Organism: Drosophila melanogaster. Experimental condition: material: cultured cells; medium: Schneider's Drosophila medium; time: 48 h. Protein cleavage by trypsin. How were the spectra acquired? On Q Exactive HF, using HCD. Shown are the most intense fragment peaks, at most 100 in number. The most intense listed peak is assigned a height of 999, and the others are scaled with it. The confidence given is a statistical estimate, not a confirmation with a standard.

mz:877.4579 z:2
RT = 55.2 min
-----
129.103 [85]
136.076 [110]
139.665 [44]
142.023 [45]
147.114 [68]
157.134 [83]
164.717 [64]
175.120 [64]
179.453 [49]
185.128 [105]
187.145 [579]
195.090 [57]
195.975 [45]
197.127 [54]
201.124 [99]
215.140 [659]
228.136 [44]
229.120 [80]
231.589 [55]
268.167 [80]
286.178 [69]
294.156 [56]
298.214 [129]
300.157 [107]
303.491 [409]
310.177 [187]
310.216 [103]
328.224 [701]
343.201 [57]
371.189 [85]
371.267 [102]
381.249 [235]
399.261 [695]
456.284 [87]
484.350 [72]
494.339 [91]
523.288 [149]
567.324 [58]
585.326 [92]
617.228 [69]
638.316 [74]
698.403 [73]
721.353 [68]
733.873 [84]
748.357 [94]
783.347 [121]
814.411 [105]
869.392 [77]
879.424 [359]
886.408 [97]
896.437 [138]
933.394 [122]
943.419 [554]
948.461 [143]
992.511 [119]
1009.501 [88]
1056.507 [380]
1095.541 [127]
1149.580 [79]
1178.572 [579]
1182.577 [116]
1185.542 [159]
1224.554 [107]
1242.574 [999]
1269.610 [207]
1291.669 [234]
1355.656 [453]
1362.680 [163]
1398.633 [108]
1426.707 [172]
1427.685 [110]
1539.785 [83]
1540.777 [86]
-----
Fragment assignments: 147.114 = y1 +K, 310.177 = y2 +Y, 523.288 = y4 +NV, 638.316 = y5 +D, 886.408 = y7 +TM[Oxidation], 943.419 = y8 +G, 1056.507 = y9 +L, 1185.542 = y10 +E, 1242.574 = y11 +G, 1355.656 = y12 +I, 1426.707 = y13 +A, 1539.785 = y14 +L, 215.140 = b2 +TI, 328.224 = b3 +L, 399.261 = b4 +A, 698.403 = b7 +IGE, 129.103 = y1-H2O, 721.353 = y6-CH4SO, 879.424 = y8-CH4SO, 992.511 = y9-CH4SO, 1178.572 = y11-CH4SO, 1224.554 = y11-H2O, 197.127 = b2-H2O, 310.216 = b3-H2O, 381.249 = b4-H2O, 494.339 = b5-H2O, 187.145 = a2, 371.267 = a4, 157.134 = internal LA-CO, 185.128 = internal LA, 298.214 = internal ILA, 300.157 = internal IGE, 136.076 = immonium Y, 1540.777 = y14 M+1
Plausible peptides:
1. TILAIGELGTM[Oxidation]DNVYK (0.99)
Theoretical neutral mass: 1752.8968 Da; Precursor error: +2.5 ppm; Share of listed intensity explained: 69%; Bond coverage: 12 of 15; Precursor neutral mass: 1752.901 Da; Order not fixed by the main ion series: T1-I2, T10-M11, N13-V14